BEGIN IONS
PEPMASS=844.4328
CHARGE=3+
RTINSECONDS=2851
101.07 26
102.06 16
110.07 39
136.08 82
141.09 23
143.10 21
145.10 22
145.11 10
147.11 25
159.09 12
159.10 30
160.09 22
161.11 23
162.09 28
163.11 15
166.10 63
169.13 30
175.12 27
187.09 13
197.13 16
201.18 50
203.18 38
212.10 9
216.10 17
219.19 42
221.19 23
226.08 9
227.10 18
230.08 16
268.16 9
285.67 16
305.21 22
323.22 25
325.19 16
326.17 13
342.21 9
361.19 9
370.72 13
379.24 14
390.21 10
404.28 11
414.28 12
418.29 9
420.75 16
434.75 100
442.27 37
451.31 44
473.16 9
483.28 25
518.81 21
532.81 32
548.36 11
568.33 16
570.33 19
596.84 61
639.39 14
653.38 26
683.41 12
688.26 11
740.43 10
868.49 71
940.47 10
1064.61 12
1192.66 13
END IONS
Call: [iTRAQ8plex]-HQLGQPVAGLYFISQNDNEP, probability 99%
Molecular formula: C106[13C]7H171N30[15N]O35; Theoretical neutral mass: 2530.2759 Da; Explained intensity: 53%; Species: Trichinella pseudospiralis; Precursor neutral mass: 2530.277 Da
Fragment assignments: 101.07 is imm(Q), 102.06 is imm(E), 110.07 is imm(H), 136.08 is imm(Y), 169.13 is internal PV-CO, 197.13 is internal PV, 216.10 is internal SQ, 227.10 is y2-H2O, 230.08 is internal ND, 268.16 is internal PVA, 285.67 is b2^2+, 305.21 is cleaved tag, 325.19 is internal QPV, 342.21 is b3^2+, 370.72 is b4^2+, 414.28 is a1, 434.75 is b5^2+, 442.27 is b1, 473.16 is internal NDNE, 483.28 is b6^2+, 532.81 is b7^2+, 568.33 is b8^2+, 570.33 is b2, 596.84 is b9^2+, 653.38 is b10^2+, 683.41 is b3, 740.43 is b4, 868.49 is b5, 1064.61 is b7, 1192.66 is b9

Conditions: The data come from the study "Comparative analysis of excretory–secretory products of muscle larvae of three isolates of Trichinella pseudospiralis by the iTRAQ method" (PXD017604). The sample is from Trichinella pseudospiralis. Sample conditions: material: excretory-secretory products of muscle larvae; time: muscle larva stage; isolates mixed: USA, Australia, Russia (2 channels each). Cleavage enzyme: trypsin. Spectra were acquired on Q Exactive.